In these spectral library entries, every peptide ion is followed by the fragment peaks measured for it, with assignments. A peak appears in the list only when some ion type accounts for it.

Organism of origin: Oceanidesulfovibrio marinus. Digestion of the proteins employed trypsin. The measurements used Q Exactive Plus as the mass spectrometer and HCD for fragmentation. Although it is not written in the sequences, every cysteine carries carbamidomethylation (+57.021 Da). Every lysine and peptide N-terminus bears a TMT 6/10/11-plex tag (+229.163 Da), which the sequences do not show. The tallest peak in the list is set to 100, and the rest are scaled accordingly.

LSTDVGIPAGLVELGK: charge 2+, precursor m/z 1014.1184
1112.688; 100 = y9
915.534; 78 = b7
646.360; 52 = b4
230.170; 50 = whole tag
802.451; 42 = b6
376.275; 35 = y1
433.296; 33 = y2
343.253; 28 = b1
745.428; 27 = b5
546.380; 22 = y3
1282.796; 17 = y11
887.538; 17 = a7
675.422; 15 = y4
1381.859; 13 = y12
430.287; 10 = b2
1005.108; 9 = prec-H2O++
315.259; 8 = a1
774.491; 7 = y5
944.601; 7 = y7
1225.777; 5 = y10
1684.971; 5 = y15
531.336; 5 = b3
1481.839; 5 = b13
1594.930; 4 = b14
How sure: strong, 90%